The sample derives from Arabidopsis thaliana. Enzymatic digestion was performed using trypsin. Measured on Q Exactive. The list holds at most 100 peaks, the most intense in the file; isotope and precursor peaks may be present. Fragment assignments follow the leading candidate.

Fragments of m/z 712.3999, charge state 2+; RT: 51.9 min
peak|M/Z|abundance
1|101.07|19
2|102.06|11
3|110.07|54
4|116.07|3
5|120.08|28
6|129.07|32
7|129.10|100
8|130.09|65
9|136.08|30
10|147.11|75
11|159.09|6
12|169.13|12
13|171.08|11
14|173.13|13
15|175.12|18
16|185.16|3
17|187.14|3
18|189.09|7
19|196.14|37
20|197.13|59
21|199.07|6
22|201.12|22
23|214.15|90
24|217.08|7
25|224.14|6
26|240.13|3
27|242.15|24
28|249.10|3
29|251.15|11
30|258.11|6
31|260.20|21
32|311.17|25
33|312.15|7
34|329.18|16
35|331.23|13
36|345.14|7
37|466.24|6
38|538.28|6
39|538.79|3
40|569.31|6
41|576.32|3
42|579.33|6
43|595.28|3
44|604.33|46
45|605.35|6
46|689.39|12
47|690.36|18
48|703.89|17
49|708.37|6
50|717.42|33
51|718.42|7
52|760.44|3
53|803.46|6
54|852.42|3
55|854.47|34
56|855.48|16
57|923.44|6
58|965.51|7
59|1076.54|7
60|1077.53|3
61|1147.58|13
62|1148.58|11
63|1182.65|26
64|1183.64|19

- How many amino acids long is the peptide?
  13 residues.

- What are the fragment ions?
  - 101.07: a1
- 102.06: imm E
- 110.07: imm H
- 129.10: y1-H2O
- 130.09: y1-NH3
- 147.11: y1
- 173.13: internal IS-CO
- 189.09: internal SE-CO
- 199.07: internal SE-H2O
- 201.12: internal IS
- 214.15: a2
- 217.08: internal SE
- 224.14: b2-H2O
- 242.15: b2
- 251.15: internal HL
- 260.20: y2
- 311.17: b3-H2O
- 329.18: b3
- 331.23: y3
- 345.14: internal GSEA
- 466.24: internal SLQH
- 538.28: b10-H2O++
- 538.79: b10-H2O++ isotope
- 604.33: y6
- 690.36: b6-NH3
- 703.89: precursor-NH3++
- 717.42: y7
- 718.42: y7 isotope
- 854.47: y8
- 855.48: y8 isotope
- 965.51: y9-NH3
- 1076.54: b10-NH3
- 1147.58: b11-NH3
- 1148.58: b11-NH3 isotope
- 1182.65: y11

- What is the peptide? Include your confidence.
  - QISLQHLGSEALK (prob. 99%)

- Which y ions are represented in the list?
  y1, y2, y3, y6, y7, y8 and y11.

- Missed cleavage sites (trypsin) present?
  None.

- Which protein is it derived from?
  Cytochrome P450 708A2 (CYP708A2, Q8L7D5), residues 134 to 146 (not unique: other genes encoding it, 2).